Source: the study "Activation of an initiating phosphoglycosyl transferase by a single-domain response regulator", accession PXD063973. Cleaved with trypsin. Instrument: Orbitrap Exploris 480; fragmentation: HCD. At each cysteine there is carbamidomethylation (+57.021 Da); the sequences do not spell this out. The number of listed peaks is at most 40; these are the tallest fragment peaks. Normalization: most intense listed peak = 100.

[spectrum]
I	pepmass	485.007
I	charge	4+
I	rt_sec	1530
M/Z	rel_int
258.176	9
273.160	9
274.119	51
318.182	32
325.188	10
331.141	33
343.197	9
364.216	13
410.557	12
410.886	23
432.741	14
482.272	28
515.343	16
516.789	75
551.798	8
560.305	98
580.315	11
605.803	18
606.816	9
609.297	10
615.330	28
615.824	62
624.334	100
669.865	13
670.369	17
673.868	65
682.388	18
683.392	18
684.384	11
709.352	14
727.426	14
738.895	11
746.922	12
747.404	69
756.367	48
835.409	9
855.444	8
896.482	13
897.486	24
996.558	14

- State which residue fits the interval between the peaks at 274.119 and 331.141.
  The residue matching the gap of 57.022 is glycine (G), residue mass 57.021.

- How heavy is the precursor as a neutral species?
  Take the m/z, subtract 1.00728, multiply what remains by 4, and you get 1935.999 Da.

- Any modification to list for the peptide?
  No modifications to list.

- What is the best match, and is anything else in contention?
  {"SWGIFVQSPAHPDALRR": 0.99}

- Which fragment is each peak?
  258.18: y4(2+)
274.12: b2
318.18: int. GIF
331.14: b3
364.22: y6(2+)
432.74: y7(2+)
515.34: y4
516.79: y9(2+)
560.31: y10(2+)
605.80: b11(2+)
615.33: y11-H2O(2+)
615.82: y11-NH3(2+)
624.33: y11(2+)
673.87: y12(2+)
727.43: y6
738.90: y13-NH3(2+)
747.40: y13(2+)
Another precursor seems to contribute: LGATLVDVSLPHTK/3 at m/z 484.28, with b4 343.20, y4 482.27, y6 682.39, y8 896.48